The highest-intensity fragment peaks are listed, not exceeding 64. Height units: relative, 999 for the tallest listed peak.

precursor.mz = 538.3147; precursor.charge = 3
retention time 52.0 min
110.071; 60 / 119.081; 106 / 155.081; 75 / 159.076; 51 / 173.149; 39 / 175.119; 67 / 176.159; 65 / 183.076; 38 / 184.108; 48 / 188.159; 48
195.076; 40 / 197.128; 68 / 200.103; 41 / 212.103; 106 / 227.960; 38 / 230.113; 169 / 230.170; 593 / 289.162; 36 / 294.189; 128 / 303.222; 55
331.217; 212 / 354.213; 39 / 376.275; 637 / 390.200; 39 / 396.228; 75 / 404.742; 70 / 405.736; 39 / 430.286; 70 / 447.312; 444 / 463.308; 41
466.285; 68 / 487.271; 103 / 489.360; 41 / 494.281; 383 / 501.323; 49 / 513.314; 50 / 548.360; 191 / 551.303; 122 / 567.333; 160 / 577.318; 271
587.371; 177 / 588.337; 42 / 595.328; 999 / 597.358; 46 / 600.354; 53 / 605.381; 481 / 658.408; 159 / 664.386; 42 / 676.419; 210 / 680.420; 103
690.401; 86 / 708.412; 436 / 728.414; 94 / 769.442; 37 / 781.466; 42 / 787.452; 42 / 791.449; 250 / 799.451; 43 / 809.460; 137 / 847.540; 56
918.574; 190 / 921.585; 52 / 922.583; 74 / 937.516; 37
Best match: [TMT6plex]-TYTLTQAGTAK[TMT6plex]
Conf.: 99%
Modifications: a TMT 6/10/11-plex tag on the N-terminus and a TMT 6/10/11-plex tag on K11 | Formula: C66[13C]8H123N15[15N]2O22 | Calculated mass: 1611.9238 Da | Error: -0.9 ppm | Explained intensity: 76% | Observed mass: 1611.922 Da | Order not shown by the fragments: none
Explained peaks: 159.076 is internal-GT, 200.103 is internal-QA, 212.103 is internal-TQ-H2O, 230.113 is internal-TQ, 230.170 is cleaved tag, 294.189 is y4-H2O++, 303.222 is a1, 331.217 is b1, 376.275 is y1, 430.286 is y2-NH3, 447.312 is y2, 466.285 is a2, 494.281 is b2, 548.360 is y3, 567.333 is a3, 577.318 is b3-H2O, 587.371 is y4-H2O, 595.328 is b3, 605.381 is y4, 658.408 is y5-H2O, 676.419 is y5, 680.420 is a4, 690.401 is b4-H2O, 708.412 is b4, 781.466 is a5, 787.452 is y6-NH3, 791.449 is b5-H2O, 809.460 is b5, 937.516 is b6

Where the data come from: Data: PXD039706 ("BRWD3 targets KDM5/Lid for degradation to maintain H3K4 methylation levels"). organism=Drosophila melanogaster. Enzymatic digestion was performed using trypsin. Spectra were acquired by HCD fragmentation; the instrument was Orbitrap Fusion.